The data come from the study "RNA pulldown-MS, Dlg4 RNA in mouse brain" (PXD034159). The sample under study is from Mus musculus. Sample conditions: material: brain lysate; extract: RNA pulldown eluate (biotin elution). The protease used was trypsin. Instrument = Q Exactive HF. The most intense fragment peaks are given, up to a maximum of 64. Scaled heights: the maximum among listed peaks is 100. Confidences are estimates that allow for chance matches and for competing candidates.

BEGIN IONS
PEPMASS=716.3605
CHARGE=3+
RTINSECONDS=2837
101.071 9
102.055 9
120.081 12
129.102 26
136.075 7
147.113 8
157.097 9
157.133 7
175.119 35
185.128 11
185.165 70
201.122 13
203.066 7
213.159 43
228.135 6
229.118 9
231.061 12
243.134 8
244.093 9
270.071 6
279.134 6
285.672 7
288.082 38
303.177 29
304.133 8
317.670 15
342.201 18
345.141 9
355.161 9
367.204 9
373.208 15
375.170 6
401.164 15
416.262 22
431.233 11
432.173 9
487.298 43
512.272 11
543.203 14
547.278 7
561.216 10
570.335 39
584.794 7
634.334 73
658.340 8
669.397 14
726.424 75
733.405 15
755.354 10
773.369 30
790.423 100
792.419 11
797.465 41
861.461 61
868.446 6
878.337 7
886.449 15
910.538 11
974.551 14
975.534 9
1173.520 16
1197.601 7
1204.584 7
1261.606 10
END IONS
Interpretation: VIESTQDLGN(deam)DLAGVM(ox)ALQR
Estimated confidence: 95%
Alternative assignments: none in contention
Modifications: deamidation on N10 and oxidation on M16
Theoretical neutral mass: 2146.0576 Da
Error: +1.0 ppm
Source protein: Spectrin beta chain, non-erythrocytic 1 (Sptbn1, Q62261)
Location: 977-996
Species: Mus musculus
Observed mass: 2146.060 Da
Order not fixed by the main ion series: V1-I2, S4-Q6, G9-D11
Interpreted peaks: {"175.119": "y1", "303.177": "y2", "416.262": "y3", "487.298": "y4", "634.334": "y5", "317.670": "y5^2", "733.405": "y6", "367.204": "y6^2", "790.423": "y7", "861.461": "y8", "431.233": "y8^2", "974.551": "y9", "213.159": "b2", "342.201": "b3", "658.340": "b6", "773.369": "b7", "886.449": "b8", "1173.520": "b11", "570.335": "y5-CH4SO", "285.672": "y5-CH4SO^2", "726.424": "y7-CH4SO", "797.465": "y8-CH4SO", "512.272": "b5-H2O", "755.354": "b7-H2O", "868.446": "b8-H2O", "185.165": "a2", "129.102": "GV-CO internal", "157.097": "GV internal", "157.133": "LA-CO internal", "185.128": "LA internal", "201.122": "DL-CO internal", "203.066": "N(deam)D-CO internal", "228.135": "AGV internal", "229.118": "DL internal", "231.061": "N(deam)D internal", "243.134": "IE internal", "244.093": "QD internal", "288.082": "GN(deam)D internal", "304.133": "GVM(ox) internal", "345.141": "TQD internal", "375.170": "AGVM(ox) internal", "401.164": "DLGN(deam) internal", "432.173": "STQD internal", "101.071": "imm Q", "102.055": "imm E"}